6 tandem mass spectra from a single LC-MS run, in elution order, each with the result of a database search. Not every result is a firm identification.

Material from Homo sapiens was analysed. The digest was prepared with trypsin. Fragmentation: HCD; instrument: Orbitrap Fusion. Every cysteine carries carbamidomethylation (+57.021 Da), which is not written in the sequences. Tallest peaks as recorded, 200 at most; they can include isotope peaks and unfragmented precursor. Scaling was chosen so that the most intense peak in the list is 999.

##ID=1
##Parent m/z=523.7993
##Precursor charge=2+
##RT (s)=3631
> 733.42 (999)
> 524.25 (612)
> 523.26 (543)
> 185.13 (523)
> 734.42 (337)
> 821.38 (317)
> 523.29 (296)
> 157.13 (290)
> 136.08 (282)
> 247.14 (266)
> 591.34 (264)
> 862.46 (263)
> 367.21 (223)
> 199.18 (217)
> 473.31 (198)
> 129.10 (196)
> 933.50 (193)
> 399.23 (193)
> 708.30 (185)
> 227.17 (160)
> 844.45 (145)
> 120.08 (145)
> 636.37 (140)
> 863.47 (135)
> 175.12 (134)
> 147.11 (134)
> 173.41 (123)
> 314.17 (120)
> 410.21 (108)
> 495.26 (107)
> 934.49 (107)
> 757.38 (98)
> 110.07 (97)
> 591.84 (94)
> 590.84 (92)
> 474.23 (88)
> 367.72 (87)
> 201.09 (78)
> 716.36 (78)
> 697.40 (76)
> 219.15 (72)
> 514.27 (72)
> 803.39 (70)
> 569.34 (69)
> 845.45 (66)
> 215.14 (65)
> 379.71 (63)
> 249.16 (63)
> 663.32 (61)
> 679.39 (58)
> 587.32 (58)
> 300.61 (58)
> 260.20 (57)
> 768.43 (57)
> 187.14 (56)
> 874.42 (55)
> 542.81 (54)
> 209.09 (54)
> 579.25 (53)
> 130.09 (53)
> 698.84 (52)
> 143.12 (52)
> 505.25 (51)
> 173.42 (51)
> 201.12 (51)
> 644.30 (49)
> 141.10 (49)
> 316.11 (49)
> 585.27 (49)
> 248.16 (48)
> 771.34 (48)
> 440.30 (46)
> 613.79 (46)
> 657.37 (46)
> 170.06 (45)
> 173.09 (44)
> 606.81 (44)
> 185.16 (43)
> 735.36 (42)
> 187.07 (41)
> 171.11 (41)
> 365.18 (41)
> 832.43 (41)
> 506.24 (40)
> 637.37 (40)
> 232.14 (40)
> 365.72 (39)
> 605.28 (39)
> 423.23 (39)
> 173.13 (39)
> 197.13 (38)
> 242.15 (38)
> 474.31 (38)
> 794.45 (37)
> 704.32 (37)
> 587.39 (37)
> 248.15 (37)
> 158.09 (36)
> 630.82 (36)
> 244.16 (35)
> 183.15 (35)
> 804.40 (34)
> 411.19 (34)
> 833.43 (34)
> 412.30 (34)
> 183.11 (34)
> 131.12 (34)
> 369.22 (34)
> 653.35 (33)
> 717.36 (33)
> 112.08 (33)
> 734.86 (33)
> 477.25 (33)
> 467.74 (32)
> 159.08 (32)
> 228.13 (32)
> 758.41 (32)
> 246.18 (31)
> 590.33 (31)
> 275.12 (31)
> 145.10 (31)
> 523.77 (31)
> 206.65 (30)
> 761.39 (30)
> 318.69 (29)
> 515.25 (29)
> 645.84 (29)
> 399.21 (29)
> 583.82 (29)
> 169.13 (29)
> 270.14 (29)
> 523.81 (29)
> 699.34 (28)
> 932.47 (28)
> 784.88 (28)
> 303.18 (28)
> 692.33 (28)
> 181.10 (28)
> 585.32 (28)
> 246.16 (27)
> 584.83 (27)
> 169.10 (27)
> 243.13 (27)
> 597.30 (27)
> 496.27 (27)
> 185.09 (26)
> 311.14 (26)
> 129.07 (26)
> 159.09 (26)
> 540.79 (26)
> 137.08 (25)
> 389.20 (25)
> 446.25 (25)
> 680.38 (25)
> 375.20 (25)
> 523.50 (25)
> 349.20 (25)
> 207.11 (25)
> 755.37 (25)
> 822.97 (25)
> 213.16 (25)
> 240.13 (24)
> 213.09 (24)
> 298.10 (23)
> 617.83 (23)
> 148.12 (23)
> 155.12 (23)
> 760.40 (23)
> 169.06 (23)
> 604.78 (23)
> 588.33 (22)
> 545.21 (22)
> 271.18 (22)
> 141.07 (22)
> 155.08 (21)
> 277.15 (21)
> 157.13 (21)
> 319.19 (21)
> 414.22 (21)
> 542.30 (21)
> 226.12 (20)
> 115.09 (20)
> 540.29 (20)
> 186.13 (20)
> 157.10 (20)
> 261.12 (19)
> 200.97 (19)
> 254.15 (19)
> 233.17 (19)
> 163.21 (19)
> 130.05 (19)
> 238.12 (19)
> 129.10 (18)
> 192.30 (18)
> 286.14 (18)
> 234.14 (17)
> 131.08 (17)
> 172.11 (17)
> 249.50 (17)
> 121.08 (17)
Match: LAEPYGK[Formyl]IK (90%)
Mass error: +3.1 ppm | Matched intensity: 34% | From protein: Matrin-3 (MATR3, P43243)
Marked peaks:
y1-H2O: 129.10
y1-NH3: 130.09
imm(Y): 136.08
imm(Y) isotope: 137.08
y1: 147.11
y1 isotope: 148.12
a2: 157.13
b2: 185.13
b2 isotope: 186.13
y2: 260.20
b3: 314.17
y5^2: 318.69
y5^2 isotope: 319.19
y6^2: 367.21
y6^2 isotope: 367.72
y4: 473.31
int(PYGK[Formyl]): 474.23
y4 isotope: 474.31
int(PYGK[Formyl]I): 587.32
y5: 636.37
y5 isotope: 637.37
y6: 733.42
y6 isotope: 734.42
y7-H2O: 844.45
y7-H2O isotope: 845.45
y7: 862.46
y7 isotope: 863.47
y8: 933.50

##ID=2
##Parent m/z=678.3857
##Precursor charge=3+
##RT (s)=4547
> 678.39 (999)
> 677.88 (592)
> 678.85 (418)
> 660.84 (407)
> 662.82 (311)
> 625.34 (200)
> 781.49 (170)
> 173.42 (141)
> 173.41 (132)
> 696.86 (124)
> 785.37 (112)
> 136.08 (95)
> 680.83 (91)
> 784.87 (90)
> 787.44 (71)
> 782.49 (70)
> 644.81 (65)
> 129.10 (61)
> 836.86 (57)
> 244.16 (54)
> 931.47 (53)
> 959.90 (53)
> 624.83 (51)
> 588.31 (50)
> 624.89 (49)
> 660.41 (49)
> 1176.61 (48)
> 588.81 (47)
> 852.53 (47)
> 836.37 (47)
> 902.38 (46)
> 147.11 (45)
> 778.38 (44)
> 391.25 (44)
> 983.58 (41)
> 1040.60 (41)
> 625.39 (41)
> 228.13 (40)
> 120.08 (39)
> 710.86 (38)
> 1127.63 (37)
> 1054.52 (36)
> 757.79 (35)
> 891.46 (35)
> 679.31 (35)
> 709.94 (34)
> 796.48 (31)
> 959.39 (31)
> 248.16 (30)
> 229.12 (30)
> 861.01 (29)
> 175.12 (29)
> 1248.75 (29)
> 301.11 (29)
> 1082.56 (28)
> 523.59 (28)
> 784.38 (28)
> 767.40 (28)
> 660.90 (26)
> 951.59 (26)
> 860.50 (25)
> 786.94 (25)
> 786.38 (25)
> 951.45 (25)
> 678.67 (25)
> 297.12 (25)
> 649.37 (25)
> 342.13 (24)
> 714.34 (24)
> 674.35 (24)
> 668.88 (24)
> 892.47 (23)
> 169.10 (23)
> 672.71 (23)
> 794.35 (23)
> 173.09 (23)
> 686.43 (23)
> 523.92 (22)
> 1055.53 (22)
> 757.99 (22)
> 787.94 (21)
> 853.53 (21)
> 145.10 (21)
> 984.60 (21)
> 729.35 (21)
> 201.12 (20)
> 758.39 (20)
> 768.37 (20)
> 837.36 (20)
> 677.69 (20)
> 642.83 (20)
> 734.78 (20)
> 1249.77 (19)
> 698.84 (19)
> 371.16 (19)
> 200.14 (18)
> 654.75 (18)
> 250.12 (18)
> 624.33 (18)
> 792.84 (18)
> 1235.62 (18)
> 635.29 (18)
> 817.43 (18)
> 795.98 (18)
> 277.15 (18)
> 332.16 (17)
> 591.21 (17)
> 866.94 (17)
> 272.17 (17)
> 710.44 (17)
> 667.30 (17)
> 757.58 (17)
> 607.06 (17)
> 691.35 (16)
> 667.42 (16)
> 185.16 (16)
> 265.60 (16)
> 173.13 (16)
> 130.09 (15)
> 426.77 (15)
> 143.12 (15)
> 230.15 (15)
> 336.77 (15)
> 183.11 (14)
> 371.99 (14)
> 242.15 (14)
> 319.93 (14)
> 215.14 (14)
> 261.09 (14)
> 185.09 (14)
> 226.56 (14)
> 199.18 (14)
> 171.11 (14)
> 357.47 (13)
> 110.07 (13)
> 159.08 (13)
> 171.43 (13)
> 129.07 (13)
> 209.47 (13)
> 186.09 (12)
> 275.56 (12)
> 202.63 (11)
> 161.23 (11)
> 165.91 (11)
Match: QGQETAVAPSLVAPALNK[Methyl]PK (85%); alternatively something else (15%)
Mass error: +1.8 ppm | Matched intensity: 17% | From protein: Microtubule-associated protein RP/EB family member 1 (MAPRE1, Q15691)
Marked peaks:
y1-H2O: 129.10
y1-NH3: 130.09
y1: 147.11
b2: 186.09
y4-NH3^2: 242.15
y2: 244.16
b3-NH3: 297.12
y7^2: 391.25
y8^2: 426.77
y12^2: 624.89
y12^2 isotope: 625.39
y13^2: 660.41
y13^2 isotope: 660.90
y6-NH3: 667.42
precursor-NH3^3: 672.71
y14^2: 709.94
y14^2 isotope: 710.44
b7: 714.34
y7: 781.49
y7 isotope: 782.49
b8: 785.37
b8 isotope: 786.38
y16^2: 795.98
y16^2 isotope: 796.48
y8: 852.53
y8 isotope: 853.53
y17^2: 860.50
y17^2 isotope: 861.01
b10-H2O: 951.45
y9: 951.59
b11: 1082.56
b13-NH3: 1235.62
y12: 1248.75

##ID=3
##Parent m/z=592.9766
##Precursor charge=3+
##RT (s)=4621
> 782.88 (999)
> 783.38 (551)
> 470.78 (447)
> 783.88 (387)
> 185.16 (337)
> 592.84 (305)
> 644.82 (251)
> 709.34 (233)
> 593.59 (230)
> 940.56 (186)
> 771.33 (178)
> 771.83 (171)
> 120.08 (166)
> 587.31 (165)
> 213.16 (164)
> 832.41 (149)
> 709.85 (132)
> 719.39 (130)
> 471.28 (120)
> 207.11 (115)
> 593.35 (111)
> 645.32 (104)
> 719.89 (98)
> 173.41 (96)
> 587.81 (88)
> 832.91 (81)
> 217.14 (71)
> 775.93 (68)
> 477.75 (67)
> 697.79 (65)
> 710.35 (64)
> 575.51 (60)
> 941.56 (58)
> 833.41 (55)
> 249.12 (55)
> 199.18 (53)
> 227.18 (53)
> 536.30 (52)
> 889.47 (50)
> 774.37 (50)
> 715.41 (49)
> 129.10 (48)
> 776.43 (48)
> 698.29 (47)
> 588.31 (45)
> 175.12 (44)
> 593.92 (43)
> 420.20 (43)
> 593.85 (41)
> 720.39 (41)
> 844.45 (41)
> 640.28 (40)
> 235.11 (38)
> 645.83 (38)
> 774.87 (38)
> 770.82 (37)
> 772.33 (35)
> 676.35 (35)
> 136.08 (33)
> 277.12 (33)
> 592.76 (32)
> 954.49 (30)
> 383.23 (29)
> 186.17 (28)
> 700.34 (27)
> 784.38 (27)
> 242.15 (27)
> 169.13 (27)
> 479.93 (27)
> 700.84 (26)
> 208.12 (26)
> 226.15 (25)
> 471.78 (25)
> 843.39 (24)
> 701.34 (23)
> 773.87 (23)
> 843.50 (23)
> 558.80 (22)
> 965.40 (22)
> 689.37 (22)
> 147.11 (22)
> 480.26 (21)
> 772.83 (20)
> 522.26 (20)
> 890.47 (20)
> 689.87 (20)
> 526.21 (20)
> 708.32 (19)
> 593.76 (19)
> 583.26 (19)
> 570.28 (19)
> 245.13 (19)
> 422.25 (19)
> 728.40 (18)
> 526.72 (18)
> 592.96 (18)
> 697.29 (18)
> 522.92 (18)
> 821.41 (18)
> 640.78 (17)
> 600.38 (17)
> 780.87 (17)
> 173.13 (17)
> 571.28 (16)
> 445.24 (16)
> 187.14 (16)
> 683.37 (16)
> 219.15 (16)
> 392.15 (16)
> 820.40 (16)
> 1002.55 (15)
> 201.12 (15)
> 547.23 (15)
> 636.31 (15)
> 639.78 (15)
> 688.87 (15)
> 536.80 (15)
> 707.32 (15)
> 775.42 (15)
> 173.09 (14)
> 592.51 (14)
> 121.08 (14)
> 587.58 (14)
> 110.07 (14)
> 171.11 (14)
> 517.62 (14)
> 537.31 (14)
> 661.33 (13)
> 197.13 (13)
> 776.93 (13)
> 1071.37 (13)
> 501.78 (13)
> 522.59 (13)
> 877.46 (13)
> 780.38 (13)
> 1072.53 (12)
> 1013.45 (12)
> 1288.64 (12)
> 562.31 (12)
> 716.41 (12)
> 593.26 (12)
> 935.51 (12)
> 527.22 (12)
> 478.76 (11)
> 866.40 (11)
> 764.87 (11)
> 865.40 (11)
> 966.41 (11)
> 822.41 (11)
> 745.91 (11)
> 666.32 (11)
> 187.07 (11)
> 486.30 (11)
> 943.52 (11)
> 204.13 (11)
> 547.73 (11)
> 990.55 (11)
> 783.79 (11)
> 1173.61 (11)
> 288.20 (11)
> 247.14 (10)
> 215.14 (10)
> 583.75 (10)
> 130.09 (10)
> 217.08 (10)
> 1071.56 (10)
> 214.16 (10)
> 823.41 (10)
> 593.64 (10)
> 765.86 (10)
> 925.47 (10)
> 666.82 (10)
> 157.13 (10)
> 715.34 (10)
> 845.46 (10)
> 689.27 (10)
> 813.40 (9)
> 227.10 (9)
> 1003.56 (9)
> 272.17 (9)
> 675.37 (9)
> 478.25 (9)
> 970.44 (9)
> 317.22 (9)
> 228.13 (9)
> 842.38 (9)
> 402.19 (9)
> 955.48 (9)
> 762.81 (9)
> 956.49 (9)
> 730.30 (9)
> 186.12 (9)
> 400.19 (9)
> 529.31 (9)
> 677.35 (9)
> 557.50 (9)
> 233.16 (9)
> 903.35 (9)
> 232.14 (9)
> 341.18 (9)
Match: IVFEDGNINVNK[Methyl]GMGR (90%)
Mass error: +5.1 ppm | Matched intensity: 50% | From protein: Dihydropyrimidinase-related protein 1 (CRMP1, Q14194)
Marked peaks:
imm(F): 120.08
imm(F) isotope: 121.08
y1: 175.12
a2: 185.16
a2 isotope: 186.17
b2: 213.16
b2 isotope: 214.16
int(VF-CO): 219.15
int(NI): 228.13
y2: 232.14
int(VF): 247.14
int(FE-CO): 249.12
int(FE): 277.12
int(FED): 392.15
y4-H2O: 402.19
y4: 420.20
y8^2: 445.24
y9^2: 501.78
y14^3: 522.26
y14^3 isotope: 522.59
y14^3 2nd isotope: 522.92
y10^2: 558.80
y5: 562.31
y11^2: 587.31
y11^2 isotope: 587.81
y11^2 2nd isotope: 588.31
y12-NH3^2: 636.31
y12^2: 644.82
y12^2 isotope: 645.32
y12^2 2nd isotope: 645.83
y6: 676.35
y6 isotope: 677.35
y13-H2O^2: 700.34
y13-H2O^2 isotope: 700.84
y13-H2O^2 2nd isotope: 701.34
y13^2: 709.34
y13^2 isotope: 709.85
y13^2 2nd isotope: 710.35
b14-NH3^2: 764.87
y14-H2O^2: 773.87
y14-NH3^2: 774.37
y14-NH3^2 isotope: 774.87
y7: 775.42
y14^2: 782.88
y14^2 isotope: 783.38
y14^2 2nd isotope: 783.88
y14^2 3rd isotope: 784.38
y15^2: 832.41
y15^2 isotope: 832.91
y15^2 2nd isotope: 833.41
y8: 889.47
y8 isotope: 890.47
y9: 1002.55
y9 isotope: 1003.56
y11: 1173.61
y12: 1288.64

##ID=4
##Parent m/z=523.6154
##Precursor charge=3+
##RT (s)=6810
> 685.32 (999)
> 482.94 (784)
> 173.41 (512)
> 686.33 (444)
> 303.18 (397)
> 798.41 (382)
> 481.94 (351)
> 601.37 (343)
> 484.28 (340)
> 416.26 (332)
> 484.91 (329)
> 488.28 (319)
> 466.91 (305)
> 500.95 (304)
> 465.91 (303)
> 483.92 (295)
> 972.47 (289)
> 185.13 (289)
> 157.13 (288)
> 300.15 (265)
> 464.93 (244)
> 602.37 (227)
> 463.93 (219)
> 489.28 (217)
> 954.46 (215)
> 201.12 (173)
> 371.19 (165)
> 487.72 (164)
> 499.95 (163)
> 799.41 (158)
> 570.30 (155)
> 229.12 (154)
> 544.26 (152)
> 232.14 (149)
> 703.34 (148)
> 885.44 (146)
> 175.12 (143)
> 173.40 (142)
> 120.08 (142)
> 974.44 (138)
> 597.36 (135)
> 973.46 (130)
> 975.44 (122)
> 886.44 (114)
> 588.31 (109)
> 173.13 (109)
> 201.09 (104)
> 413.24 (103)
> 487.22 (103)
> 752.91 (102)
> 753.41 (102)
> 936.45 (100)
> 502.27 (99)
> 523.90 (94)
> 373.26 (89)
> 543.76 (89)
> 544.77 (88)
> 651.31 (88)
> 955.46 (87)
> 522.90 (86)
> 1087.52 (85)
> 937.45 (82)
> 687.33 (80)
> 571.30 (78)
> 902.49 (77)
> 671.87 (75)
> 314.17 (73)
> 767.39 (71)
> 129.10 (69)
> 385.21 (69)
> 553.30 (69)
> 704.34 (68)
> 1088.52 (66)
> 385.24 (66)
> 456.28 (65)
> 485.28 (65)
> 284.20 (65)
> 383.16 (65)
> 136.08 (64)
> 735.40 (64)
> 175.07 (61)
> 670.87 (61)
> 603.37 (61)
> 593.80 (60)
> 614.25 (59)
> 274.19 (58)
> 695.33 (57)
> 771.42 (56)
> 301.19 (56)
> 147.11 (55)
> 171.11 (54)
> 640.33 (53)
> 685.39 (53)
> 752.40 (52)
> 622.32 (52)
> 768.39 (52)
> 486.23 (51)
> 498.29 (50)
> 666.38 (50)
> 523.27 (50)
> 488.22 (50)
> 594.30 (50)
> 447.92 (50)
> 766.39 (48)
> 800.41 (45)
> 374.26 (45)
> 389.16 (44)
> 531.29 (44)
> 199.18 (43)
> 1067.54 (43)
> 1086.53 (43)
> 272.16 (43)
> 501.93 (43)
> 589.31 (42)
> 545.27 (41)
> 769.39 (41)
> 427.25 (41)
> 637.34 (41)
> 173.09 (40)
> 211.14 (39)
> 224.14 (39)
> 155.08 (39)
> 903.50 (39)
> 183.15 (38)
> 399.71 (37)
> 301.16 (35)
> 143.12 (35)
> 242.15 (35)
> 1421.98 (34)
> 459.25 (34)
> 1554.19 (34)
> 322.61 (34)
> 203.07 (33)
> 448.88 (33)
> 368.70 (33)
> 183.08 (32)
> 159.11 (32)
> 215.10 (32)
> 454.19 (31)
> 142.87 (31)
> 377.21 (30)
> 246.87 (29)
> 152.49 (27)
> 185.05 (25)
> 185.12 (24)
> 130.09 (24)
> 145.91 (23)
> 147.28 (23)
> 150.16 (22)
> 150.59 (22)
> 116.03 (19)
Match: LAVEALSSLD[Dehydrated]GDLAGR (80%); alternatively LAVEALSSLDGD[Dehydrated]LAGR (5%); alternatively something else (15%)
Positional isomers that this scan does not fully resolve.
From protein: Creatine kinase B-type (CKB, P12277)
Marked peaks under the best match:
a2: 157.13
y1: 175.12
b2: 185.13
y2: 232.14
int(LAG): 242.15
int(ALS): 272.16
b3: 284.20
int(AVE): 300.15
int(AVE) isotope: 301.16
y3: 303.18
int(EAL): 314.17
int(AVEA): 371.19
int(LD[Dehydrated]GD): 383.16
a4: 385.24
y8^2: 399.71
b4: 413.24
y4: 416.26
a5: 456.28
b5: 484.28
b5 isotope: 485.28
y5: 531.29
y6-H2O: 570.30
y6-H2O isotope: 571.30
y6: 588.31
y6 isotope: 589.31
b6: 597.36
b7-H2O: 666.38
y7: 685.32
y7 isotope: 686.33
y7 2nd isotope: 687.33
b8: 771.42
y8: 798.41
y8 isotope: 799.41
y8 2nd isotope: 800.41
y9: 885.44
y9 isotope: 886.44
y10-H2O: 954.46
y10-H2O isotope: 955.46
y10: 972.47
y11-H2O: 1067.54

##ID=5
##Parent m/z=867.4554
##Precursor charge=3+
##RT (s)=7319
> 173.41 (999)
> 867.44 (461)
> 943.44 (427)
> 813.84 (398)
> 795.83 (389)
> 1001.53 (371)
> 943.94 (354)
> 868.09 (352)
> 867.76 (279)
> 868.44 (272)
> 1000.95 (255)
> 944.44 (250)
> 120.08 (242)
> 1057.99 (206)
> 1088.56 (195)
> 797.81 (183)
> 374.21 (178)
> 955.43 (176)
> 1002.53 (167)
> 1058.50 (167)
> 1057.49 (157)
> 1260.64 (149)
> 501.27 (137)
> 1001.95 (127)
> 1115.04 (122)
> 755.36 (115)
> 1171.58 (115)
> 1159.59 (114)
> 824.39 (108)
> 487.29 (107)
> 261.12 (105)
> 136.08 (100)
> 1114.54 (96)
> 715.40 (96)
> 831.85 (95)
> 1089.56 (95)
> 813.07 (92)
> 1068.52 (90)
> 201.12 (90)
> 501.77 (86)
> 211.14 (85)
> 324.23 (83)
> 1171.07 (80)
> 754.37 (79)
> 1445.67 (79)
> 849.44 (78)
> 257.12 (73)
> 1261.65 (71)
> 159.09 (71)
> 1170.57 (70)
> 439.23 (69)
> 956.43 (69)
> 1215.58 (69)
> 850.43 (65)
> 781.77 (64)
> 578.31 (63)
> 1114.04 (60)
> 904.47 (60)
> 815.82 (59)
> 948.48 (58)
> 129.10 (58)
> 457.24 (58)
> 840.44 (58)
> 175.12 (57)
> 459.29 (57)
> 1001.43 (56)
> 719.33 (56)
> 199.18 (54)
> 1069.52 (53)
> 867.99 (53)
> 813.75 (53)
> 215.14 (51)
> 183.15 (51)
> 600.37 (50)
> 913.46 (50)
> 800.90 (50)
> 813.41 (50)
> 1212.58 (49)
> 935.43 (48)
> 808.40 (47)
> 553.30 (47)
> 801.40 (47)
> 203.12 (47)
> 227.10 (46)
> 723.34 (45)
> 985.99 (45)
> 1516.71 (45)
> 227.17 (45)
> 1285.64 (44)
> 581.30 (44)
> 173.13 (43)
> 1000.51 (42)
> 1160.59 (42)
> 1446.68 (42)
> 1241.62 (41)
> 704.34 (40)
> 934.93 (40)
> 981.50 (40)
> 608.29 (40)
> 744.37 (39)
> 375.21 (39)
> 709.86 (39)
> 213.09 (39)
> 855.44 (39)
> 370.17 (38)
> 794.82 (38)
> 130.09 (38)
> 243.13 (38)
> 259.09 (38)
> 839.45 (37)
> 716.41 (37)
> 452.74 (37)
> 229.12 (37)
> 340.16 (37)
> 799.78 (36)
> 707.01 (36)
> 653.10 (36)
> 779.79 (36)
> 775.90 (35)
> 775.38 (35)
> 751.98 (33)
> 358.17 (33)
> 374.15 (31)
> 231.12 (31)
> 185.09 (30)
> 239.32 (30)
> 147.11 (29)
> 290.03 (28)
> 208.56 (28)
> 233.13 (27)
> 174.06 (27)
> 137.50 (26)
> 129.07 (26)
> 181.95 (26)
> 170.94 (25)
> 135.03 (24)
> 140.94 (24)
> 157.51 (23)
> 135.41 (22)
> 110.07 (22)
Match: AGQTVTIWAANAGVTASPPTDLIW[Dioxidation]K (35%); alternatively something else (65%)
Marked peaks:
b2: 129.07
y1-H2O: 129.10
y1-NH3: 130.09
y1: 147.11
imm(W): 159.09
b3: 257.12
b4-H2O: 340.16
b4: 358.17
b5-H2O: 439.23
y7^2: 452.74
b5: 457.24
y8^2: 501.27
y8^2 isotope: 501.77
precursor^3: 867.44
y7: 904.47
y8: 1001.53
y8 isotope: 1002.53
y9: 1088.56
y9 isotope: 1089.56
y10: 1159.59
y10 isotope: 1160.59
b13: 1241.62
y11: 1260.64
y11 isotope: 1261.65

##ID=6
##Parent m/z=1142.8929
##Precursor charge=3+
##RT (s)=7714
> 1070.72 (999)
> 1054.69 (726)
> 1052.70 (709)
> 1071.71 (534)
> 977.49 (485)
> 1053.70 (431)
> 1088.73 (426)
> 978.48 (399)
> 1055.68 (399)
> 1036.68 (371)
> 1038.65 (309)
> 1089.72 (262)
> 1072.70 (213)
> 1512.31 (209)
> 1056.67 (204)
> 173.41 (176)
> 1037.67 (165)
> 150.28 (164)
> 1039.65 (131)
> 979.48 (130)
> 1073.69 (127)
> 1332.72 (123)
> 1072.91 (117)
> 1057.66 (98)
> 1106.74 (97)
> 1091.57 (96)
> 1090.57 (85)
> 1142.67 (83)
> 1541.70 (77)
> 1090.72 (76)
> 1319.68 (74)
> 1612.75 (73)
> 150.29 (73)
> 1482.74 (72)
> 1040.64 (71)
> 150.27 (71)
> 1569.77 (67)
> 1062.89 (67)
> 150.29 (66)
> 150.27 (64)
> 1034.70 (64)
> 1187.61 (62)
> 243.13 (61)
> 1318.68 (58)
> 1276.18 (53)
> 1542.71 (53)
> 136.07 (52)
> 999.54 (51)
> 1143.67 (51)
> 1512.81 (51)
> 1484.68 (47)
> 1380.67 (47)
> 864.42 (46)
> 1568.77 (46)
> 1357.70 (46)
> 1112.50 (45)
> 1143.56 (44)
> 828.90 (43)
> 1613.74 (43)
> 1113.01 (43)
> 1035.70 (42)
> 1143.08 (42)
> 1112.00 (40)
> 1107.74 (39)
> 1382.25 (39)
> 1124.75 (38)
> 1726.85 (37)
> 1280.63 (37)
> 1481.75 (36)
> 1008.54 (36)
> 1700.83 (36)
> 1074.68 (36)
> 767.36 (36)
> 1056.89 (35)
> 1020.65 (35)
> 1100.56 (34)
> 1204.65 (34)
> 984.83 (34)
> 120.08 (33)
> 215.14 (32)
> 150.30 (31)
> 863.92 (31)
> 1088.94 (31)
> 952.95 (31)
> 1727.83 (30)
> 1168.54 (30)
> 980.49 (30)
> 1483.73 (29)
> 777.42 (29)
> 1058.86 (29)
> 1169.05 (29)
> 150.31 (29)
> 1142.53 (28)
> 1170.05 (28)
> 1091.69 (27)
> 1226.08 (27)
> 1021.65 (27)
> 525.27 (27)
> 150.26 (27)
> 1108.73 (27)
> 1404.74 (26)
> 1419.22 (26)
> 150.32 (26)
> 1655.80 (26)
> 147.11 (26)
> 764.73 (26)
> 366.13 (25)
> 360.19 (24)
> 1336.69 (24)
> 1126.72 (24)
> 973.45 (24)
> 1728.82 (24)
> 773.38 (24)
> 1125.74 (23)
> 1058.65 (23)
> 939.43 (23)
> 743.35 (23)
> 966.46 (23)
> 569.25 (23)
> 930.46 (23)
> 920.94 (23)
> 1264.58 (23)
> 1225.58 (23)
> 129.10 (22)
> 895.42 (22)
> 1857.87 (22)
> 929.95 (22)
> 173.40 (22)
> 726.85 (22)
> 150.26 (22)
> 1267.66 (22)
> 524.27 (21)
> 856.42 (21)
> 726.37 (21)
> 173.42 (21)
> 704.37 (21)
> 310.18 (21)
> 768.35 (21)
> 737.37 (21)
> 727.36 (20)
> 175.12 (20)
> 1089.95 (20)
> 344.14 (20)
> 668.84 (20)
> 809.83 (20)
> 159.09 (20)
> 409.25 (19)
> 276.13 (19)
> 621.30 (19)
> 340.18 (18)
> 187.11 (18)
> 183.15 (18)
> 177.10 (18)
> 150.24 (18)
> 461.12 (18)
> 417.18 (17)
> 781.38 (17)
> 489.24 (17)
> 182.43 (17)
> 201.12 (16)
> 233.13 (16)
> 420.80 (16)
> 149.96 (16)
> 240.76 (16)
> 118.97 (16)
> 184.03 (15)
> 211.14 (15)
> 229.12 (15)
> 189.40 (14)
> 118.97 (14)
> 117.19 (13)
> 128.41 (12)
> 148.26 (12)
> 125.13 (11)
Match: GFDPSSPVLHELTFQAMSYDLLPIENDVYK with an M+1 precursor (45%); alternatively something else (55%)
Marked peaks:
imm(F): 120.08
y1-H2O: 129.10
imm(Y): 136.07
y1: 147.11
a2: 177.10
y2: 310.18
y3: 409.25
b4: 417.18
y8^2: 489.24
y4: 524.27
y4 isotope: 525.27
y6: 767.36
b16^2: 863.92
b16^2 isotope: 864.42
b17-NH3^2: 920.94
y8: 977.49
y9: 1090.57
y9 isotope: 1091.57
b20^2: 1112.00
b20^2 isotope: 1112.50
b20^2 2nd isotope: 1113.01
b21^2: 1168.54
b21^2 isotope: 1169.05
y11: 1318.68
y11 isotope: 1319.68
b13: 1380.67
y12: 1481.75
y13: 1568.77
y13 isotope: 1569.77
b15: 1655.80
b16: 1726.85
b17: 1857.87